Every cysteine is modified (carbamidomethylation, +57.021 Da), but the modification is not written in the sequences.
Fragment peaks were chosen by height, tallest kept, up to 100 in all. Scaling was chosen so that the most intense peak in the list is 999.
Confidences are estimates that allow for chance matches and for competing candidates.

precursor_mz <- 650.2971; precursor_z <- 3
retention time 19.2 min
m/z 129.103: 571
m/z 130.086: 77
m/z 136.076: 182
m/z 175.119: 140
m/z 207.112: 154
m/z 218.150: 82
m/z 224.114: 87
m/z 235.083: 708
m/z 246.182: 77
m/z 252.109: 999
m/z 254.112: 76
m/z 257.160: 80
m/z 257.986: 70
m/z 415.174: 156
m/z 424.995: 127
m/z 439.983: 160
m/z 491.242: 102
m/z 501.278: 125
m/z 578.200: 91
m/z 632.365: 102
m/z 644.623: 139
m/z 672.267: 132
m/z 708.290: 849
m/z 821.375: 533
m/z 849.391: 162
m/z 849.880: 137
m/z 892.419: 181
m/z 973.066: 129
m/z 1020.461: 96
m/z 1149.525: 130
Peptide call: NHYEAGKEQALGCGVCR [0.99]
Error: +0.8 ppm
Matched intensity: 70%
Backbone bonds with an ion: 10 of 16
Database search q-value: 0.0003
From protein: RCR-type E3 ubiquitin transferase (DDB_G0284853, Q54P29)
Location: 4143-4159
Organism: Dictyostelium discoideum
Precursor neutral mass: 1947.869 Da
Assignments:
imm Y: 136.076
y1: 175.119
a2: 224.114
b2-NH3: 235.083
b2: 252.109
internal-AGK: 257.160
b3: 415.174
y4: 491.242
parent-NH3(3+): 644.623
b6: 672.267
y6: 708.290
y7: 821.375
y15(2+): 849.391
y8: 892.419
y9: 1020.461
y10: 1149.525

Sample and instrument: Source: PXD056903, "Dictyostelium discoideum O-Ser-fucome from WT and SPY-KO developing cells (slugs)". The sample analysed here came from Dictyostelium discoideum. Sample conditions: strain: AX3; genotype: wild type; treatment: immunoprecipitation with anti-O-Ser-fucose antibody; extract: anti-FOS immunoprecipitate. The protease used was trypsin. Spectra were acquired by HCD fragmentation; the instrument was Q Exactive Plus.